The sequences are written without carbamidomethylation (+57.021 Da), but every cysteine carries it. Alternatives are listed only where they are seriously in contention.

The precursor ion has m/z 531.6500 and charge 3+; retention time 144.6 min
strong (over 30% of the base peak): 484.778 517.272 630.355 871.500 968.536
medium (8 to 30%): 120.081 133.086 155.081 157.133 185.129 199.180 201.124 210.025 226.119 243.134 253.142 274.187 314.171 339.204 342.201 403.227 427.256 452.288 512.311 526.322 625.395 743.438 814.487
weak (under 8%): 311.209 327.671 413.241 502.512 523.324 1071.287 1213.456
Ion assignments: y2 274.19; y3 403.23; y4 517.27; y5 630.36; y6 743.44; y7 814.49; y8 871.50; y9 968.54; y9++ 484.78; b2 185.13; b4 427.26; b5 526.32; b6 625.40; a2 157.13; internal PG 155.08; internal PGA 226.12; internal LE 243.13; internal ALE 314.17; internal PGAI 339.20; internal LEV 342.20; internal ALEV 413.24; internal PGAII 452.29
Proposed peptides:
#1 LALEVVPGAIINEVR [very strong, 99%]
Mods: none | Molecular formula: C72H125N19O21 | Calculated mass: 1591.9297 Da | Precursor mass error: -1.0 ppm | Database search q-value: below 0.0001 | From protein: Alpha-mannosidase (aman-1, Q20829) | Protein positions: 641-655 | Protein's organism: Caenorhabditis elegans | Precursor neutral mass: 1591.928 Da | Stretches of unproven order: L1-A2, L3-E4, V14-R15

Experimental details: Organism of origin: Caenorhabditis elegans. Digestion of the proteins employed trypsin. Data acquired on Q Exactive.